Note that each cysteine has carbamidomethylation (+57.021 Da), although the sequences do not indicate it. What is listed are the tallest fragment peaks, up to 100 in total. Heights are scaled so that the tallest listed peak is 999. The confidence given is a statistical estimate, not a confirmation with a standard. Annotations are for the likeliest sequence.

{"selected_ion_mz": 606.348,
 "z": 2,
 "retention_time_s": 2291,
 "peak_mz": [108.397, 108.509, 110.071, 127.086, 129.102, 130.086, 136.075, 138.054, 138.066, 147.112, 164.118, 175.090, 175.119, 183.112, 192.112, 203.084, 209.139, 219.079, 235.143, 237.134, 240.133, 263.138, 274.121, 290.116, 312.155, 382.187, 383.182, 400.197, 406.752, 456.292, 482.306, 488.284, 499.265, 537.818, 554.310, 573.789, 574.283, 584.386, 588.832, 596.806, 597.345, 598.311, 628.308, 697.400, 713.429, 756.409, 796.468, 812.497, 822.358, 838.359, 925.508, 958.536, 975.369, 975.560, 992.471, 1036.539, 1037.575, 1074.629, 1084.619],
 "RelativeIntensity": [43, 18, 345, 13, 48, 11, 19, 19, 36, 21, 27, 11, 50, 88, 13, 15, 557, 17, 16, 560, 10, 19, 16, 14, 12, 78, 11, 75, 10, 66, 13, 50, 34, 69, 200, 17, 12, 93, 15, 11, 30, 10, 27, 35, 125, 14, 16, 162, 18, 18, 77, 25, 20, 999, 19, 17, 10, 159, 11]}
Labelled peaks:
y8: 975.56
b2: 237.13
a2: 209.14
imm(H): 110.07
y7: 812.50
y9: 1074.63
y6: 713.43
y5: 584.39
b3-H2O: 382.19
b3: 400.20
y9 2+: 537.82
y4: 456.29
y1: 175.12
y8 2+: 488.28
b4: 499.27
prec-H2O 2+: 597.35
b5: 628.31
y8-NH3: 958.54
internal-VY: 263.14
imm(Y): 136.08
internal-VY-CO: 235.14
b6: 756.41
y7 2+: 406.75
b9: 1037.58
Candidate: HVYVEKPLAR
Confidence: very high, 99%
Mods: none
Formula: C56H90N16O14
Explained intensity: 79%
Bond coverage: 7 of 9
Measured neutral mass: 1210.681 Da

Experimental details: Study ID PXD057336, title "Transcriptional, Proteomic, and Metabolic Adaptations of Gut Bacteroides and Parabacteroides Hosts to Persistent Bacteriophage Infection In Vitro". Protein cleavage by trypsin. Instrument = Orbitrap Exploris 480; fragmentation = HCD.